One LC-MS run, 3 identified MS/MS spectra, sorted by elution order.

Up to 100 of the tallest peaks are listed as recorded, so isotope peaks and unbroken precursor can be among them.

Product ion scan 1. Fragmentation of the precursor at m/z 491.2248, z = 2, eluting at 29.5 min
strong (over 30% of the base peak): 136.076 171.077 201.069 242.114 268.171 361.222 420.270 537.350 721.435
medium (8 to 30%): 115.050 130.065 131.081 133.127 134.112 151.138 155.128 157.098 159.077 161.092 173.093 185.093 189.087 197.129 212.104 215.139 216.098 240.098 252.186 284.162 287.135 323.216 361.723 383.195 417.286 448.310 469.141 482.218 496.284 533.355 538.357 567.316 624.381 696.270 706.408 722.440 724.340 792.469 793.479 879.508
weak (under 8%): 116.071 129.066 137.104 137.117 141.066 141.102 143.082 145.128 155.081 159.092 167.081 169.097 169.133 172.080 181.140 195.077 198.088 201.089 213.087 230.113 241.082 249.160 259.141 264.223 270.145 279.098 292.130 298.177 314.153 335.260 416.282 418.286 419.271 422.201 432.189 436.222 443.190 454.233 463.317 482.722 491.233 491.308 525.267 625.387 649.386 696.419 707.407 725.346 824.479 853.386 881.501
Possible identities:
- QEC[+125.0477]LDSR[+6.0201] - 90%
Source protein: Proteasome subunit alpha type-1 (PSMA1, P25786)
Peak labels:
- 181.14: y1
- 230.11: a2
- 240.10: b2-H2O
- 241.08: b2-NH3
- 268.17: y2
- 383.20: y3
- 469.14: b3-NH3
- 482.22: p-H2O 2+
- 482.72: p-H2O 2+ iso1
- 496.28: y4
- 696.27: b5-H2O
- 724.34: y5
- 725.35: y5 iso1
- 853.39: y6

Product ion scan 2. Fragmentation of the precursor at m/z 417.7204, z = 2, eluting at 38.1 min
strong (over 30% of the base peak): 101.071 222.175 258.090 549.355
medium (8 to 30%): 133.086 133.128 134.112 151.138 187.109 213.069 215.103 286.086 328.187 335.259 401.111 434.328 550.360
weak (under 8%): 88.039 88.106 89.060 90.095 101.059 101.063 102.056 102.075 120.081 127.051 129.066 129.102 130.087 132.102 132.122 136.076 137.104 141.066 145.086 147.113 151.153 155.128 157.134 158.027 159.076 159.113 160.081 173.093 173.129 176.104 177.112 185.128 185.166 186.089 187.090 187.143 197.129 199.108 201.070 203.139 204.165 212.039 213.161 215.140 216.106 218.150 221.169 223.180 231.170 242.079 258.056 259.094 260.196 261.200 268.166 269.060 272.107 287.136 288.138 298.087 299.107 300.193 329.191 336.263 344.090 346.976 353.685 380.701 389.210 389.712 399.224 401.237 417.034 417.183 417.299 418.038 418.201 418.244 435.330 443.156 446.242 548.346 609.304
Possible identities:
- GC[+125.0477]DVLAK[+4.0251] - 90%
Source protein: Probable ATP-dependent RNA helicase DDX23 (DDX23, Q9BUQ8)
Peak labels:
- 88.04: immonium D
- 133.13: y1-H2O
- 134.11: y1-NH3
- 151.14: y1
- 204.17: y2-H2O
- 222.18: y2
- 223.18: y2 iso1
- 258.09: a2
- 259.09: a2 iso1
- 286.09: b2
- 328.19: internal DVL
- 329.19: internal DVL iso1
- 335.26: y3
- 336.26: y3 iso1
- 380.70: y6-NH3 2+
- 389.21: y6 2+
- 389.71: y6 2+ iso1
- 399.22: internal DVLA
- 401.11: b3
- 434.33: y4
- 435.33: y4 iso1
- 549.36: y5
- 550.36: y5 iso1

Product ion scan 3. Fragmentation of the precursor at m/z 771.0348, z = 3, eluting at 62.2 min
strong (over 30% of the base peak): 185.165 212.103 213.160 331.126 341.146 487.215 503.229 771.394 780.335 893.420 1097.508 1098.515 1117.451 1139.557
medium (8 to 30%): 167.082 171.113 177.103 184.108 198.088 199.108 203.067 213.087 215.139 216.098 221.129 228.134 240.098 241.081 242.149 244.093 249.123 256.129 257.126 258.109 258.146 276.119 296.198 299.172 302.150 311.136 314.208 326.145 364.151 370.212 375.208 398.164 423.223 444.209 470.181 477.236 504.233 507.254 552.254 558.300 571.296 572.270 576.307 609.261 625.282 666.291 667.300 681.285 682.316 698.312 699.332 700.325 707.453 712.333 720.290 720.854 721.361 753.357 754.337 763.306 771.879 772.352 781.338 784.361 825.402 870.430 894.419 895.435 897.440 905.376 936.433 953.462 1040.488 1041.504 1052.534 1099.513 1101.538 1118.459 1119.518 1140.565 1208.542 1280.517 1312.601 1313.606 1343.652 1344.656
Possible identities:
- SDQLQQAVQSQGFINYC[+125.0477]QK via the M+1 peak - 90%
Source protein: Protein transport protein Sec31A (SEC31A, O94979)
Peak labels:
- 203.07: b2
- 258.15: y2-NH3
- 299.17: internal QAV
- 331.13: b3
- 444.21: b4
- 503.23: y3
- 504.23: y3 iso1
- 572.27: b5
- 666.29: y4
- 667.30: y4 iso1
- 682.32: b6-H2O
- 700.33: b6
- 753.36: b7-H2O
- 754.34: b7-NH3
- 763.31: y5-NH3
- 780.34: y5
- 781.34: y5 iso1
- 870.43: b8
- 893.42: y6
- 894.42: y6 iso1
- 1040.49: y7
- 1097.51: y8
- 1098.52: y8 iso1
- 1099.51: y8 iso2
- 1208.54: y9-NH3
- 1312.60: y10
- 1313.61: y10 iso1

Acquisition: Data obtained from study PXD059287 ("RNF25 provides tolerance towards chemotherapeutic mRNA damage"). This one is from Homo sapiens. Recorded for this sample: strain: HAP1; material: cells; dose: 5 µM; time: 4 hours; extract: diGly (ubiquitin remnant) peptide enrichment. Cleavage enzyme: trypsin. Instrument: Q Exactive Plus, HCD.